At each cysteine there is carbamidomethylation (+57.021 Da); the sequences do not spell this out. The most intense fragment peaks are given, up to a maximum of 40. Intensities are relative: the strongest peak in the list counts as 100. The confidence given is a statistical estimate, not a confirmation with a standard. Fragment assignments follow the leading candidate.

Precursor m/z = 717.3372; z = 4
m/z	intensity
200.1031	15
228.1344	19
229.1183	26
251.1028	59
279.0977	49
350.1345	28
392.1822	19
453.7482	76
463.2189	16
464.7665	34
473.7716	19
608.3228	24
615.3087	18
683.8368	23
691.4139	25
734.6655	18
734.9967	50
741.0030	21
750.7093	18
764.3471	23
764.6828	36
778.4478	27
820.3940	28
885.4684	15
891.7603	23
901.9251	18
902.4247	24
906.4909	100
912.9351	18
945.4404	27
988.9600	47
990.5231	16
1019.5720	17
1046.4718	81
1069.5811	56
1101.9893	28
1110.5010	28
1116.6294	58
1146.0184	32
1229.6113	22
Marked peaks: {"y7+": 691.4139, "y8+": 778.4478, "y11+": 1069.5811, "y12+": 1229.6113, "y12++": 615.3087, "y13++": 683.8368, "y15++": 820.3940, "y16++": 901.9251, "y17++": 945.4404, "y18++": 988.9600, "y19++": 1046.4718, "y20++": 1110.5010, "y21++": 1146.0184, "y21+++": 764.3471, "y20-NH3++": 1101.9893, "int. GVA": 228.1344, "int. DYA": 350.1345, "int. IDY": 392.1822, "int. IDYA": 463.2189, "y21+++ iso1": 764.6828, "y16++ iso1": 902.4247}
Peptide call: ALIDYAQDSSYSWHCPGHSGGVAFLK [90%]
PTMs: only the fixed ones; Formula: C129H184N34O39S; Explained intensity: 49%; Backbone bonds with an ion: 12 of 25; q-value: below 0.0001

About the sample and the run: Taxon: Cupriavidus necator H16. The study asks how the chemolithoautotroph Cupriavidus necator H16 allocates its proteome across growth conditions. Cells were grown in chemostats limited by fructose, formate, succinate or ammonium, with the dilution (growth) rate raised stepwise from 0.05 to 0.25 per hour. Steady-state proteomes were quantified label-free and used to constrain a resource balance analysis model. Bead-beating lysis in urea/TEAB, DTT reduction, chloroacetamide alkylation, Lys-C and trypsin digestion, SPE cleanup; nanoLC C18 (50 cm) 90 min gradient on Q Exactive HF, data-dependent top-8 acquisition, label-free. Experimental condition: strain: H16 (DSM 428); genome: GCA_000009285.2; material: whole cells; setting: chemostat steady state; medium: minimal medium, ammonium limitation (fructose carbon source); dilution rate: 0.25 per hour. Digest: trypsin. Acquired on Q Exactive HF with HCD.